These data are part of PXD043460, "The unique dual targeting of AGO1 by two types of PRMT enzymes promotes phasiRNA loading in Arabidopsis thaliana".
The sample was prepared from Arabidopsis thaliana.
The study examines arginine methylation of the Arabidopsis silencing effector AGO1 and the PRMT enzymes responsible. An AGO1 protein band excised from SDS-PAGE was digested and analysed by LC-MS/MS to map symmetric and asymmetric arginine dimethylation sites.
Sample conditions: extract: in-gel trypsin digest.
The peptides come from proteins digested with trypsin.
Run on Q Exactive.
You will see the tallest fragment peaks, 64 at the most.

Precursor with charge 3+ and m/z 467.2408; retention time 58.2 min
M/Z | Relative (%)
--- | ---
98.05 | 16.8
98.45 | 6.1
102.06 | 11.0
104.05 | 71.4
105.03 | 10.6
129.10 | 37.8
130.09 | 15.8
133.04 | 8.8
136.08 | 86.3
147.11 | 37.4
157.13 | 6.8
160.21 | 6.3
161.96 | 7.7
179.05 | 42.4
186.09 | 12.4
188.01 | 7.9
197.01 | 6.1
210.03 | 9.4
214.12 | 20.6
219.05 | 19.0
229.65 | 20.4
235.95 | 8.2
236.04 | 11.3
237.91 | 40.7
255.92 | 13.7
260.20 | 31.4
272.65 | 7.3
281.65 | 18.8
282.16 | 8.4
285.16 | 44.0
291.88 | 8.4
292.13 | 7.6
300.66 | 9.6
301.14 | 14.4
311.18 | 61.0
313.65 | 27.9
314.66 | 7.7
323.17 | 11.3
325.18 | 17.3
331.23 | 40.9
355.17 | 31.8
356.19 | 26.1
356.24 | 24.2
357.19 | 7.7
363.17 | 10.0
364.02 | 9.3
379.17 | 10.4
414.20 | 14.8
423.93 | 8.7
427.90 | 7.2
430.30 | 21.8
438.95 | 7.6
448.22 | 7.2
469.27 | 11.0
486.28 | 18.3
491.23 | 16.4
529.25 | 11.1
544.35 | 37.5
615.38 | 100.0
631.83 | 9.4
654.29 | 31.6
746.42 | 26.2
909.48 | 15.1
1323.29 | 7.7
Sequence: M(+15.99)SKQYMANVALK, probability 99%
Elemental formula: C60H102N16O18S2
Calculated mass: 1398.6999 Da
Precursor mass error: +0.4 ppm
Explained intensity: 52%
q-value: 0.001
Precursor neutral mass: 1398.701 Da
Order not shown by the fragments: M1-K3
Peaks accounted for: Imm-M (104.05) | y1-H2O (129.10) | y1-NH3 (130.09) | Imm-Y (136.08) | y1 (147.11) | int(AN) (186.09) | int(NV) (214.12) | y2 (260.20) | int(ANV) (285.16) | int(QY) (292.13) | y3 (331.23) | int(ANVA) (356.19) | b3 (363.17) | y4 (430.30) | b4 (491.23) | y5 (544.35) | y6 (615.38) | b5 (654.29) | y7 (746.42) | y8 (909.48)